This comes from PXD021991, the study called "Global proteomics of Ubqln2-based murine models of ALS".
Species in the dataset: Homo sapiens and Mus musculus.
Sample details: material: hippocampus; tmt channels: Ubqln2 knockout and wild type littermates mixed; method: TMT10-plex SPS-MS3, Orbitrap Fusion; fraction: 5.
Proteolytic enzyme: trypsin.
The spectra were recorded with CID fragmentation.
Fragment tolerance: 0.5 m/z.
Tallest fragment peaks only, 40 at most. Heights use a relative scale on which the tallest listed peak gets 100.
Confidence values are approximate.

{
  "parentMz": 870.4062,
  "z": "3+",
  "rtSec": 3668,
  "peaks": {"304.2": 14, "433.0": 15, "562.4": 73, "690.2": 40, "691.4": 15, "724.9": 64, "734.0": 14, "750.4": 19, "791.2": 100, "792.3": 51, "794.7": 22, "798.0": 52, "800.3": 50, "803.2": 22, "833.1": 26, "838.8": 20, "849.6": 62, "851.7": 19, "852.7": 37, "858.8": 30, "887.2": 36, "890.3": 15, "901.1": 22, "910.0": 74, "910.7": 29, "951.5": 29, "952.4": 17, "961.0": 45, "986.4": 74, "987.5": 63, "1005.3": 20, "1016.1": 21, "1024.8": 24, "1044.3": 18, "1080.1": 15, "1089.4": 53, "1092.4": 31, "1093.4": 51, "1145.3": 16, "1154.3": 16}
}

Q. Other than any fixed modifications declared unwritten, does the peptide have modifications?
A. Yes, report a TMT 6/10/11-plex tag on the N-terminus.

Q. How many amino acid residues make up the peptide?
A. Length: 22 residues.

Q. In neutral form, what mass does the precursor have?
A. 2608.197 Da, the result of (m/z minus 1.00728) times 3.

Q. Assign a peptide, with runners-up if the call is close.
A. [TMT6plex]-LNQSGASVGTDEESDVTQEEER (near certain, 99%)

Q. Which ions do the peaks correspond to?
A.
304.2,y2
433.0,y3
562.4,y4
690.2,y5
750.4,b13-H2O(2+)
791.2,y6
792.3,y6 iso1
800.3,b6
803.2,b14(2+) or y14-H2O(2+)
887.2,b7
890.3,y7
901.1,b16-H2O(2+)
910.0,b16(2+)
951.5,b17-H2O(2+)
986.4,b8
1005.3,y8
1024.8,b18(2+)
1080.1,b19-H2O(2+)
1089.4,b19(2+)
1092.4,y9

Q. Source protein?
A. E3 SUMO-protein ligase RanBP2 (Ranbp2, Q9ERU9, Mus musculus), residues 2121 to 2142.

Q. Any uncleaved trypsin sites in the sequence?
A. None present.

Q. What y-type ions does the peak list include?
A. y2, y3, y4, y5, y6, y7, y8 and y9.